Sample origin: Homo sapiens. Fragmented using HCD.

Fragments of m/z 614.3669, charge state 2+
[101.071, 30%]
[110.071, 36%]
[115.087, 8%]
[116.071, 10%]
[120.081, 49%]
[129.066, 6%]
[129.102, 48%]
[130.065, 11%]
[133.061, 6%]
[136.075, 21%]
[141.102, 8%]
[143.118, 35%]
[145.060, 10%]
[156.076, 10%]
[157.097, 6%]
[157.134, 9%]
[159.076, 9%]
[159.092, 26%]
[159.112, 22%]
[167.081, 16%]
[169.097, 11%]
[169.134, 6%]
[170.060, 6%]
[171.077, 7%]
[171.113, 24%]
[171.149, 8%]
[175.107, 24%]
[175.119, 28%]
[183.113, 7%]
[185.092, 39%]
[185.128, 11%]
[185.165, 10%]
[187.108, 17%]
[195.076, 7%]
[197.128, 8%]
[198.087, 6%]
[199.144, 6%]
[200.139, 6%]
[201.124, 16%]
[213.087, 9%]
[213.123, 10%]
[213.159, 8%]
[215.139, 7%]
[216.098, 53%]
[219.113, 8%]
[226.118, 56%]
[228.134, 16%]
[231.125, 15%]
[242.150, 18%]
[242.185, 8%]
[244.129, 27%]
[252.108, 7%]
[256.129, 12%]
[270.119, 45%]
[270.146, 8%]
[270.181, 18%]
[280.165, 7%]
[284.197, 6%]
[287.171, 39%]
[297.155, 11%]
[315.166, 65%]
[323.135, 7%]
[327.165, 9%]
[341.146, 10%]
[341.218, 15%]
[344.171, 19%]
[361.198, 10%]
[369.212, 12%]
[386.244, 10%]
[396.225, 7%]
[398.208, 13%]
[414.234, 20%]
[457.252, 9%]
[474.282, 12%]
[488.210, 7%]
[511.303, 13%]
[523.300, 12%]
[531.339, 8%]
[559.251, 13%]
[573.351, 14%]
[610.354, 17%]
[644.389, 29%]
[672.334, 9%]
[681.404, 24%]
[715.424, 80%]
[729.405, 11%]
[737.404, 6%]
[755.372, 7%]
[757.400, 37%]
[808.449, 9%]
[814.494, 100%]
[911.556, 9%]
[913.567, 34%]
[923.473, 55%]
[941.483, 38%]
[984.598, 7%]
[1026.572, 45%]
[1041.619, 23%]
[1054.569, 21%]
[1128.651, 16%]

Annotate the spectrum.
175.12 y1 +R | 361.20 y2 +W | 474.28 y3 +I | 573.35 y4 +V | 644.39 y5 +A | 715.42 y6 +A | 814.49 y7 +V | 913.57 y8 +V | 984.60 y9 +A | 1041.62 y10 +G | 1128.65 y11 +S | 187.11 b2 +VS | 244.13 b3 +G | 315.17 b4 +A | 414.23 b5 +V | 344.17 y2-NH3 | 457.25 y3-NH3 | 169.10 b2-H2O | 226.12 b3-H2O | 297.16 b4-H2O | 396.23 b5-H2O | 159.11 a2 | 287.17 a4 | 198.09 internal SGA-H2O | 216.10 internal SGA | 228.13 internal GAV | 242.15 internal VAA | 270.18 internal AVV | 284.20 internal AVI | 341.22 internal AVVA | 159.09 immonium W

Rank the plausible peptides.
#1 VSGAVVAAVIWR, probability 99%

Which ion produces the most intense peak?
m/z 814.494 is assigned as y7, that is, the last 7 residues (VAAVIWR), charge 1+.

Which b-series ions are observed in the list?
b2, b3, b4 and b5.

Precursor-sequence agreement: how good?
Expected m/z 614.3640; deviation +4.6 ppm.

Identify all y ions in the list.
y1, y2, y3, y4, y5, y6, y7, y8, y9, y10 and y11.